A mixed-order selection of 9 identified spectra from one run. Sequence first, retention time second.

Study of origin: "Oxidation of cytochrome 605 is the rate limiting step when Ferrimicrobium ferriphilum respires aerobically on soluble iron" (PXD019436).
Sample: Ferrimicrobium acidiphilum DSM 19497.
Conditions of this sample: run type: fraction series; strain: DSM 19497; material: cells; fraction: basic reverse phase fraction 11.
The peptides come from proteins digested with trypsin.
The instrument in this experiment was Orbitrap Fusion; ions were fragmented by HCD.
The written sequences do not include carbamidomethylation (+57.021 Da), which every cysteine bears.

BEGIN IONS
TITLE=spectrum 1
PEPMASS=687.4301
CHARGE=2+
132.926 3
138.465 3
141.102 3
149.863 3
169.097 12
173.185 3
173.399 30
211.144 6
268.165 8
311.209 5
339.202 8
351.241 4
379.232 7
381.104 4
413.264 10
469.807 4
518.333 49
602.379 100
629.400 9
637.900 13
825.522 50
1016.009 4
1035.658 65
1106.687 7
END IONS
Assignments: 141.102 [internal-AP-CO], 169.097 [internal-AP], 211.144 [internal-PL], 268.165 [b3], 311.209 [a4], 339.202 [b4], 379.232 [internal-PAPL], 413.264 [y8++], 469.807 [y9++], 518.333 [y10++], 602.379 [y12++], 629.400 [y6], 637.900 [y13++], 825.522 [y8], 1035.658 [y10], 1106.687 [y11]
Shortlist:
1. VAPAPLPVPVTGKK | 0.99
tR = 24.6 min

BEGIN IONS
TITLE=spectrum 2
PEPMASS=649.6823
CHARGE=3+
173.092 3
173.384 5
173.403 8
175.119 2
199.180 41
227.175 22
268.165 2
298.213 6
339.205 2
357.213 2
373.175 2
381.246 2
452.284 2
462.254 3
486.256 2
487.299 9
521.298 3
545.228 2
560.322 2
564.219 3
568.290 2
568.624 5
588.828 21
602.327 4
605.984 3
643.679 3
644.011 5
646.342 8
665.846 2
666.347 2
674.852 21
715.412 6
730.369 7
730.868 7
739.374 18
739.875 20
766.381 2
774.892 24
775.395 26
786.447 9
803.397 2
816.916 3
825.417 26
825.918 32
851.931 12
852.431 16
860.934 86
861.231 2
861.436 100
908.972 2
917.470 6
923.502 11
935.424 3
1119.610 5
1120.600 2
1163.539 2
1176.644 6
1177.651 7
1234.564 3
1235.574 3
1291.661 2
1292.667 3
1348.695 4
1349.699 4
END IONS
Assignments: 173.092 [internal-AT], 175.119 [y1], 199.180 [a2], 227.175 [b2], 298.213 [b3], 357.213 [internal-IATA], 381.246 [b4-H2O], 452.284 [b5-H2O], 462.254 [y8++], 487.299 [y4], 560.322 [y10++], 588.828 [y11++], 602.327 [y5], 643.679 [prec-H2O+++], 644.011 [prec-NH3+++], 646.342 [y12++], 665.846 [y13-H2O++], 666.347 [y13-H2O++ isotope], 674.852 [y13++], 715.412 [y6], 730.369 [y14-H2O++], 730.868 [b15++], 739.374 [y14++], 739.875 [y14++ isotope], 766.381 [y15-NH3++], 774.892 [y15++], 775.395 [y15++ isotope], 786.447 [y7], 825.417 [y16++], 825.918 [y16++ isotope], 851.931 [y17-H2O++], 852.431 [y17-H2O++ isotope], 860.934 [y17++], 861.436 [y17++ isotope], 917.470 [y18++], 923.502 [y8], 1176.644 [y11], 1177.651 [y11 isotope], 1348.695 [y13], 1349.699 [y13 isotope]
Shortlist:
1. IIATAEGN[Deamidated]GPVHALDQALR | 0.99
tR = 32.8 min

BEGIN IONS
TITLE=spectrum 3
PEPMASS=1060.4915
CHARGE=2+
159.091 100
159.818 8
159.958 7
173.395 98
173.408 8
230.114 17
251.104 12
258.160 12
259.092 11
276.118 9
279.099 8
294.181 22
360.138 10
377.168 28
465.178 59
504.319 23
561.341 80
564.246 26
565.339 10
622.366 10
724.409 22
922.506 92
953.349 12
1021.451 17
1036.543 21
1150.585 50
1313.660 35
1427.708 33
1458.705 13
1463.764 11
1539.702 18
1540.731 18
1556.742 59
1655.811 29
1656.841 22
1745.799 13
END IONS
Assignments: 159.091 [immonium W], 251.104 [a2], 279.099 [b2], 294.181 [y2], 465.178 [b3], 504.319 [y4], 561.341 [y5], 564.246 [b4], 724.409 [y6], 922.506 [y8], 1036.543 [y9], 1150.585 [y10], 1313.660 [y11], 1427.708 [y12], 1539.702 [y13-NH3], 1556.742 [y13], 1655.811 [y14]
Shortlist:
1. DYWVENYNNPTYGPLFK | 0.99
tR = 40.6 min

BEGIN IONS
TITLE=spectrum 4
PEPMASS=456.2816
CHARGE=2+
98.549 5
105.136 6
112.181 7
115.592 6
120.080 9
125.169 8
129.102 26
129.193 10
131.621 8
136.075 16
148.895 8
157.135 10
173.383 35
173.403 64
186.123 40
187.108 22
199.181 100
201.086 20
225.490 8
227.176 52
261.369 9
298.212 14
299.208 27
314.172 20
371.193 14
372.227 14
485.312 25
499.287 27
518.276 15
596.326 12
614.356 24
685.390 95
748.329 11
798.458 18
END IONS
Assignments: 186.123 [internal-GK], 187.108 [y2], 199.181 [a2], 201.086 [internal-AE], 227.176 [b2], 298.212 [b3], 299.208 [internal-LGK], 314.172 [internal-LAE], 371.193 [internal-AELG], 372.227 [y4], 485.312 [y5], 614.356 [y6], 685.390 [y7], 798.458 [y8]
Shortlist:
1. ILAELGKPA | 0.99
tR = 25.5 min

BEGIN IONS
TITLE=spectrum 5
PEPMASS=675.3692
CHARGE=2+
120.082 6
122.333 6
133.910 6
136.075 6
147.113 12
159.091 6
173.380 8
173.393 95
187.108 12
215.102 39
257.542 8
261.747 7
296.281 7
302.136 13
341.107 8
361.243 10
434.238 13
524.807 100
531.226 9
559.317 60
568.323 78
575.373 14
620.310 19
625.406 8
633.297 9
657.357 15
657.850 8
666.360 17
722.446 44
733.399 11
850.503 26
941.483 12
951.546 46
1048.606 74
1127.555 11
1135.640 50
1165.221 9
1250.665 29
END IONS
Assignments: 120.082 [immonium F], 147.113 [y1], 187.108 [a2], 215.102 [b2], 302.136 [b3], 361.243 [y3], 524.807 [y9++], 559.317 [y10-H2O++], 568.323 [y10++], 575.373 [y5], 666.360 [prec-H2O++], 722.446 [y6], 850.503 [y7], 951.546 [y8], 1048.606 [y9], 1135.640 [y10], 1250.665 [y11]
Shortlist:
1. VDSPTQFTLTLK | 0.99
tR = 33.4 min

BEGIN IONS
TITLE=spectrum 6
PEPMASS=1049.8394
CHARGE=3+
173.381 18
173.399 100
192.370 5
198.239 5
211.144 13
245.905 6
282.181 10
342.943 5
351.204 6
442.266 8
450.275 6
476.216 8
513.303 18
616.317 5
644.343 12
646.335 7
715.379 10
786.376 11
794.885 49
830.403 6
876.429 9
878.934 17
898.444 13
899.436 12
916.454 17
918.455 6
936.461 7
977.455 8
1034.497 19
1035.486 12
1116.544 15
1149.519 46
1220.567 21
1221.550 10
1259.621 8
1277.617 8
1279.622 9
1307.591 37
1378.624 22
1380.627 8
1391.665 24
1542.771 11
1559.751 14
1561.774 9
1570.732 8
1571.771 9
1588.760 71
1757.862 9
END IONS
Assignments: 211.144 [internal-PL], 282.181 [internal-APL], 442.266 [b5], 450.275 [internal-PAPLA], 476.216 [internal-NPTY], 513.303 [b6], 644.343 [b7], 646.335 [y5], 715.379 [b8], 786.376 [y15-NH3++], 794.885 [y15++], 830.403 [y16++], 876.429 [y7], 878.934 [y17++], 898.444 [b10-H2O], 899.436 [b10-NH3], 916.454 [b10], 977.455 [y8], 1034.497 [y9], 1116.544 [y21++], 1149.519 [y10], 1220.567 [y11], 1259.621 [b13-H2O], 1277.617 [b13], 1307.591 [y12], 1378.624 [y13], 1391.665 [b14], 1559.751 [b16], 1570.732 [y15-H2O], 1588.760 [y15]
Shortlist:
1. TGAVLAMASNPTYNPAPLASAN[Deamidated]GTTEQNAWK | 0.98
tR = 36.8 min

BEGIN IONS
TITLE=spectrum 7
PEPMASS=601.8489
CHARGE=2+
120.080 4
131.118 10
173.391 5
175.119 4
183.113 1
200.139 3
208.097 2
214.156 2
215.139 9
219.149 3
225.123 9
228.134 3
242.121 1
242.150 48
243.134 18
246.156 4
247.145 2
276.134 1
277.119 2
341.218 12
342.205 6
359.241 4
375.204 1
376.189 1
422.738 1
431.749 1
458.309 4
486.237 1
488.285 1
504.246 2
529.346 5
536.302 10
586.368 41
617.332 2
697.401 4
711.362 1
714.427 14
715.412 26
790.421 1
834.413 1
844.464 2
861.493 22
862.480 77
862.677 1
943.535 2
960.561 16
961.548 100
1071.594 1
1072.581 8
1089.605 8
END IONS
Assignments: 120.080 [immonium F], 175.119 [y1], 200.139 [internal-QV-CO], 214.156 [a2], 219.149 [internal-VF-CO], 225.123 [b2-NH3], 228.134 [internal-QV], 242.150 [b2], 246.156 [y2], 247.145 [internal-VF], 277.119 [internal-FQ[Deamidated]], 341.218 [b3], 359.241 [y3], 375.204 [internal-QVF], 376.189 [internal-VFQ[Deamidated]], 458.309 [y4], 488.285 [b4], 504.246 [internal-QVFQ[Deamidated]], 529.346 [y5], 586.368 [y6], 617.332 [b5], 715.412 [y7], 844.464 [b8], 862.480 [y8], 961.548 [y9], 1072.581 [y10-NH3], 1089.605 [y10]
Shortlist:
1. IQVFQ[Deamidated]GAVIAR | 0.99
tR = 31.4 min

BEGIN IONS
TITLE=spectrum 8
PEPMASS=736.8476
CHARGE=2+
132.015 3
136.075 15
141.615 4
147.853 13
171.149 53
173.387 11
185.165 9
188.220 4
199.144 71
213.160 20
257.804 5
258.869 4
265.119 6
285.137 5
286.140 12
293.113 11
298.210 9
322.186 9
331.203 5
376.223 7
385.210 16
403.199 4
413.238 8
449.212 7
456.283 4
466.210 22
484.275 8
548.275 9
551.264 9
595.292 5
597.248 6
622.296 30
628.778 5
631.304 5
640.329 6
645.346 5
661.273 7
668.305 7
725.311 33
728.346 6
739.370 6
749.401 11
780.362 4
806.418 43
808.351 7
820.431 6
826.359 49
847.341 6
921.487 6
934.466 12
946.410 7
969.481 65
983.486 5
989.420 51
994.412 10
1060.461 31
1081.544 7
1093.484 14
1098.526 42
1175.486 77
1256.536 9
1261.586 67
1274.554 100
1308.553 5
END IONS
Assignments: 136.075 [immonium Y], 171.149 [a2], 199.144 [b2], 265.119 [internal-YT], 285.137 [internal-HF], 286.140 [internal-VDA], 298.210 [b3], 385.210 [internal-VVDA], 413.238 [b4], 456.283 [a5], 466.210 [y3], 484.275 [b5], 597.248 [y4], 628.778 [y11-H2O++], 725.311 [y6], 728.346 [prec-NH3++], 808.351 [y7-H2O], 826.359 [y7], 989.420 [y8], 1060.461 [y9], 1175.486 [y10], 1256.536 [y11-H2O], 1274.554 [y11]
Shortlist:
1. VVVDAYTGAMHFY | 0.99
tR = 36.1 min

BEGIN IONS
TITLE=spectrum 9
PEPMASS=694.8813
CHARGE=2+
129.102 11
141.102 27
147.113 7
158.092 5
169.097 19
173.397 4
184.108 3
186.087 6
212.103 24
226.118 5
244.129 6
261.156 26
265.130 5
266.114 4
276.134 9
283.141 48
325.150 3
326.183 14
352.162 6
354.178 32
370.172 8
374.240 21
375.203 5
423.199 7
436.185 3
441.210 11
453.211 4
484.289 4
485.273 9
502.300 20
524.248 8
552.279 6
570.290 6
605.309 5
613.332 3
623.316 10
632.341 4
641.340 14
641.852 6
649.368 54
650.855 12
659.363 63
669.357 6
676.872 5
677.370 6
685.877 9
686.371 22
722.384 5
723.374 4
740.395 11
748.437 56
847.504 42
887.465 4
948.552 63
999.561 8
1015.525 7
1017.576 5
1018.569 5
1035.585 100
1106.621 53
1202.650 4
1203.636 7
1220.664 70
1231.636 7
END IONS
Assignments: 129.102 [y1-H2O], 141.102 [a2], 147.113 [y1], 158.092 [internal-NA-CO], 169.097 [b2], 184.108 [internal-PN-CO], 186.087 [internal-NA], 212.103 [internal-PN], 244.129 [y2-NH3], 261.156 [y2], 265.130 [b3-H2O], 266.114 [b3-NH3], 276.134 [internal-FQ], 283.141 [b3], 326.183 [a4], 354.178 [b4], 370.172 [internal-PNAS], 374.240 [y3], 375.203 [internal-VFQ], 423.199 [b5-H2O], 441.210 [b5], 484.289 [y4-H2O], 485.273 [y4-NH3], 502.300 [y4], 524.248 [b6-H2O], 570.290 [internal-PNASTV], 623.316 [b7-H2O], 632.341 [y5-NH3], 649.368 [y5], 650.855 [y12-NH3++], 659.363 [y12++], 685.877 [prec-H2O++], 686.371 [prec-NH3++], 722.384 [b8-H2O], 723.374 [b8-NH3], 740.395 [b8], 748.437 [y6], 847.504 [y7], 887.465 [b9], 948.552 [y8], 1015.525 [b10], 1017.576 [y9-H2O], 1035.585 [y9], 1106.621 [y10], 1202.650 [y11-H2O], 1203.636 [y11-NH3], 1220.664 [y11]
Shortlist:
1. APNASTVVFQLNK | 0.99
tR = 30.3 min